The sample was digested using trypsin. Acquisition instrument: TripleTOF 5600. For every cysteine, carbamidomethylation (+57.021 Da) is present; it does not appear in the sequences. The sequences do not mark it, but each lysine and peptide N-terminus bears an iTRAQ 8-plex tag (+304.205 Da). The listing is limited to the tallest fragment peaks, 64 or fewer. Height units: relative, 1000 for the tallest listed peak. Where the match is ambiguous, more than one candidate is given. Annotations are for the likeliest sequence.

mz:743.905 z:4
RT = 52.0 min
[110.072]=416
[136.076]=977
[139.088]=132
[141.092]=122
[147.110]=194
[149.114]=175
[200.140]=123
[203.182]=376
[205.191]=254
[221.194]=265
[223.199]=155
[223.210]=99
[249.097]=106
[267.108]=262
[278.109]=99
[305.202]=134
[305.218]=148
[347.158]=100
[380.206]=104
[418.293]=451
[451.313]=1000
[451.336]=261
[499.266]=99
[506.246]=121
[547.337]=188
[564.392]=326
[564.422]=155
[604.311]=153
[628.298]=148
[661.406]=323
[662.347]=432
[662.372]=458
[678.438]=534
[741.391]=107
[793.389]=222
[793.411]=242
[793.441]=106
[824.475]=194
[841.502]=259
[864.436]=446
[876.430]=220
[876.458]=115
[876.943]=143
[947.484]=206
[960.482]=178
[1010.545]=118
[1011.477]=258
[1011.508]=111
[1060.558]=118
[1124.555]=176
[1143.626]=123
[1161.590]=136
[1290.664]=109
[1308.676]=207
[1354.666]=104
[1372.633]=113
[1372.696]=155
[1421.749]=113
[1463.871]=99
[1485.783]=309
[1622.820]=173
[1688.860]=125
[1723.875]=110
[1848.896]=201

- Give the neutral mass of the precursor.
  2971.591 Da, the result of (m/z minus 1.00728) times 4.

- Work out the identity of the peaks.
    451.313 y1 +K
  564.392 y2 +L
  678.438 y3 +N
  841.502 y4 +Y
  418.293 b1 +I
  547.337 b2 +E
  662.372 b3 +D
  793.411 b4 +M
  864.436 b5 +A
  1011.477 b6 +M(ox)
  1124.555 b7 +L
  1372.696 b9 +TF
  1485.783 b10 +L
  1622.820 b11 +H
  876.430 b12^2+ +E
  1848.896 b13 +P
  960.482 b14^2+ +A
  661.406 y3-NH3
  824.475 y4-NH3
  1060.558 b7-CH4SO
  1308.676 b9-CH4SO
  1354.666 b9-H2O
  1421.749 b10-CH4SO
  249.097 int. HE-H2O
  267.108 int. HE
  278.109 int. YN
  499.266 int. TFLH
  110.072 Imm-H
  136.076 Imm-Y

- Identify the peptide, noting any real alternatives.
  {"IEDMAM(ox)LTFLHEPAVLYNLK": "confident"}

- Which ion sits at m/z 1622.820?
  The ion at m/z 1622.820 is b11, corresponding to the first 11 residues (IEDMAMLTFLH), charge 1+.

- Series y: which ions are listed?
  y1, y2, y3 and y4.

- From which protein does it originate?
  Myosin-7 (MYH7, A0ABI7YM36), residues 87 to 106.

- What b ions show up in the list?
  b1, b2, b3, b4, b5, b6, b7, b9, b10, b11, b12, b13 and b14.